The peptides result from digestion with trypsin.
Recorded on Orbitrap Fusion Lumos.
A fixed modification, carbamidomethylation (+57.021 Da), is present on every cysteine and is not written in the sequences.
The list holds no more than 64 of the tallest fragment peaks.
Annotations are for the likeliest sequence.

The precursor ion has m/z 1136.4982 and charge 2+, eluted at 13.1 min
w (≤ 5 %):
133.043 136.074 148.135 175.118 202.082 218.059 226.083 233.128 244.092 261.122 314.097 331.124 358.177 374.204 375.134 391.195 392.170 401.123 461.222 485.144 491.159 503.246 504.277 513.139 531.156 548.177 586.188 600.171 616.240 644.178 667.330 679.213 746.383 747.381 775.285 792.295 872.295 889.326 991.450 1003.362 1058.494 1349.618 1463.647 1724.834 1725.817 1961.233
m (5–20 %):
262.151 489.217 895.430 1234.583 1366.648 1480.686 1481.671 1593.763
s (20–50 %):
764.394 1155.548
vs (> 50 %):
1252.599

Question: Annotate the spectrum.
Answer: 175.118 is y1 +R; 262.151 is y2 +S; 391.195 is y3 +E; 504.277 is y4 +L; 667.330 is y5 +Y; 764.394 is y6 +P; 895.430 is y7 +M; 1058.494 is y8 +Y; 1155.548 is y9 +P; 1252.599 is y10 +P; 1366.648 is y11 +N; 1480.686 is y12 +N; 1593.763 is y13 +L; 1724.834 is y14 +M; 218.059 is b2 +GC; 548.177 is b5 +SNE; 679.213 is b6 +M; 792.295 is b7 +L; 746.383 is y6-H2O; 1234.583 is y10-H2O; 1349.618 is y11-NH3; 1463.647 is y12-NH3; 401.123 is b4-H2O; 531.156 is b5-NH3; 775.285 is b7-NH3; 889.326 is b8-NH3; 1003.362 is b9-NH3; 202.082 is int(SN); 226.083 is int(NE-H2O); 233.128 is int(PY-CO); 244.092 is int(NE); 261.122 is int(PY); 331.124 is int(SNE); 358.177 is int(PPY); 374.204 is int(PYL); 375.134 is int(NEM); 489.217 is int(PPYM); 503.246 is int(PYLE); 133.043 is immonium C(cam); 136.074 is immonium Y

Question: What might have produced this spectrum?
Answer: GCSNEMLNNPPYMPYLESR, probability 99%

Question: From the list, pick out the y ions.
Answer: y1, y2, y3, y4, y5, y6, y7, y8, y9, y10, y11, y12, y13 and y14.

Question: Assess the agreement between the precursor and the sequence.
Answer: Theoretical m/z = 1136.4952, thus error = +2.6 ppm.